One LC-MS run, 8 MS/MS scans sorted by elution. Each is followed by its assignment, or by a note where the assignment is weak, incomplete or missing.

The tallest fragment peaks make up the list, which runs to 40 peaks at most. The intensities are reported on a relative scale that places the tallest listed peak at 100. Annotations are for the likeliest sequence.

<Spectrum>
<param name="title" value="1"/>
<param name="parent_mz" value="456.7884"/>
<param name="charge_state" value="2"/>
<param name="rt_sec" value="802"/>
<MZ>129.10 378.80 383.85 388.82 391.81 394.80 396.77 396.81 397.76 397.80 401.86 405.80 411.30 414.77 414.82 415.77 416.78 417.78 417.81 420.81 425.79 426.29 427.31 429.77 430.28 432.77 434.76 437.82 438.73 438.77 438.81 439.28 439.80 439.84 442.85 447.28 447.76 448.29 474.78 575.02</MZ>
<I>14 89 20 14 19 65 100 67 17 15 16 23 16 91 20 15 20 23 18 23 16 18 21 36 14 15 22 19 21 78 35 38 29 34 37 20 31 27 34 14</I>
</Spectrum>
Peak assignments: no assignments
Peptide call: no reliable match

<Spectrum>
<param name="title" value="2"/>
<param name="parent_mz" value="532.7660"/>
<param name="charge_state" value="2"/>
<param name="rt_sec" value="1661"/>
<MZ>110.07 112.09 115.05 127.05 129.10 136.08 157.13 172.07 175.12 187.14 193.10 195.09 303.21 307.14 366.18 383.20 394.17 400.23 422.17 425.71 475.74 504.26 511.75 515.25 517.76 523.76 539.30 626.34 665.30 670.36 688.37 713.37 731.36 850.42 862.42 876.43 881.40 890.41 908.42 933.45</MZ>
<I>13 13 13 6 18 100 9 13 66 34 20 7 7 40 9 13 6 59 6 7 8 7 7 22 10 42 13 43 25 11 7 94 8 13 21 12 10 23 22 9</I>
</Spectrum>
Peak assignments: no assignments
Peptide call: none found

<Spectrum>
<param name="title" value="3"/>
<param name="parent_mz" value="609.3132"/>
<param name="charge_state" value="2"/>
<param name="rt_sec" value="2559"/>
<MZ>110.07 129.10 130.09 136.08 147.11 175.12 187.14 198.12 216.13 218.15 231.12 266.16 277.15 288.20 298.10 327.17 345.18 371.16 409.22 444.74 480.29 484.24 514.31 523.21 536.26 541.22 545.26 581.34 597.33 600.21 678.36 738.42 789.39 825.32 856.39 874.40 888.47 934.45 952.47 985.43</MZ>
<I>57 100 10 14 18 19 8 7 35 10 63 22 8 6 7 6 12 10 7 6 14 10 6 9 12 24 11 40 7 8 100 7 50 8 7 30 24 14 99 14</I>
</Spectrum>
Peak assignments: no assignments
Peptide call: unassigned

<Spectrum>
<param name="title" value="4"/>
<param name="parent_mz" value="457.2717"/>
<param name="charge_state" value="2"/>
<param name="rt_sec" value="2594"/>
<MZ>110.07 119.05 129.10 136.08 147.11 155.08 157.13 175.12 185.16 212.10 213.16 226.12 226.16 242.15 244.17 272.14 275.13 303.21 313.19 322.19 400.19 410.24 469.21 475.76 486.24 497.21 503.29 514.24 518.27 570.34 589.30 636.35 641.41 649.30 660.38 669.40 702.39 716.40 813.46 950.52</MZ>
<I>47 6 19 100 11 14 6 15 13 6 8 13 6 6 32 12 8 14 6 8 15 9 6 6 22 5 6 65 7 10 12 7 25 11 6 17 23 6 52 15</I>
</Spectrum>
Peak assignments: no assignments
Peptide call: no peptide assigned
Seems to contain ions of: RDQNYPGAIAIHHPNVAEKR [z=5] - y1 175.12, b2 272.14, y2 303.21, b3 400.19, y4 503.29, b4 514.24, y6 716.40, y7 813.46, y8 950.52

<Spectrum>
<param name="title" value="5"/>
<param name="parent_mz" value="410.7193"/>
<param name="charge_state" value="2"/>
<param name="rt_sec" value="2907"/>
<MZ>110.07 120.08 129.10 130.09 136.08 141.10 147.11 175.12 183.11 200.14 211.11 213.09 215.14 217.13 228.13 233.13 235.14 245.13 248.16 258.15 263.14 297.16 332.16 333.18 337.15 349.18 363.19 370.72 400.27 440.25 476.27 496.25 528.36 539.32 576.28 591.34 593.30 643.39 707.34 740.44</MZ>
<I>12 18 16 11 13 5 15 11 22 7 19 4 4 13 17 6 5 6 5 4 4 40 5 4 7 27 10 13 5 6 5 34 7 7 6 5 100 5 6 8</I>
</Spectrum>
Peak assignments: [(175.12, "y1 +R"), (349.18, "y3 +SS"), (496.25, "y4 +F"), (593.30, "y5 +P"), (297.16, "y5^2+"), (707.34, "y6 +N"), (228.13, "b2 +LN"), (332.16, "y3-NH3"), (576.28, "y5-NH3"), (211.11, "b2-NH3"), (200.14, "a2"), (217.13, "internal PF-CO"), (245.13, "internal PF"), (120.08, "imm. F")]
Peptide call: LNPFSSR
Confidence in the match: probable, 90%
Modified residues: none
Elemental formula: C36H57N11O11
Precursor error: +0.2 ppm
Residues the ladder does not order: none

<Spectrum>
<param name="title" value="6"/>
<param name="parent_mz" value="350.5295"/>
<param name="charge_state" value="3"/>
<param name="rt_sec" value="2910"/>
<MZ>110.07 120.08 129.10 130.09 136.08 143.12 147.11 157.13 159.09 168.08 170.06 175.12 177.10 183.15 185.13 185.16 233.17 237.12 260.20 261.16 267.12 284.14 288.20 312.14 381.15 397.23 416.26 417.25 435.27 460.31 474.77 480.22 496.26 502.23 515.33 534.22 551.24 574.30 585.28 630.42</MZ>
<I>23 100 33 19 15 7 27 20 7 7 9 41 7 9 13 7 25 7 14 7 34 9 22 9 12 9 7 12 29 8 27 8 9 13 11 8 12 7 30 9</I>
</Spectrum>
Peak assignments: [(175.12, "y1 +R"), (288.20, "y2 +I"), (435.27, "y3 +F"), (502.23, "b4"), (120.08, "imm. F")]
Peptide call: RSEELFIR
Confidence in the match: favoured, 80%

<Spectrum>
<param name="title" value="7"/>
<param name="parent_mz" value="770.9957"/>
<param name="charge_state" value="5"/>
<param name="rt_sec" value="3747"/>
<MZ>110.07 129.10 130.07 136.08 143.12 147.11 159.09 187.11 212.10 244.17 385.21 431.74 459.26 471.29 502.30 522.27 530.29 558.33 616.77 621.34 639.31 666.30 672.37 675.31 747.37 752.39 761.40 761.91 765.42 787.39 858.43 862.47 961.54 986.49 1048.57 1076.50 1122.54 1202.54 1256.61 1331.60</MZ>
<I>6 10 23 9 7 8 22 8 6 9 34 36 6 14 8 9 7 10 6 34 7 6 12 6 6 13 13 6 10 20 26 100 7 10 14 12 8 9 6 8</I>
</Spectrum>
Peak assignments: no assignments
Peptide call: no peptide assigned

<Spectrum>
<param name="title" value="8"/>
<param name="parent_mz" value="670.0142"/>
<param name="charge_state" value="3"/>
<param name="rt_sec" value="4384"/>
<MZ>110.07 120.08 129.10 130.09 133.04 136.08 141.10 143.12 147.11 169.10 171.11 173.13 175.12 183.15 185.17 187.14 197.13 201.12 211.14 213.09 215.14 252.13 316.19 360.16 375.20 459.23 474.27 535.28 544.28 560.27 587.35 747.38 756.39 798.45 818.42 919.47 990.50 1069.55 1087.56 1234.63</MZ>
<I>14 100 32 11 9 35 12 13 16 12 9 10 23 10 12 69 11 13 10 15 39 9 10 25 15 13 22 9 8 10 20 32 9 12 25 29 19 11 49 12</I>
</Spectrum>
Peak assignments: no assignments
Peptide call: none found

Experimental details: The protease here was trypsin. Instrument = Orbitrap Exploris 480; fragmentation = HCD.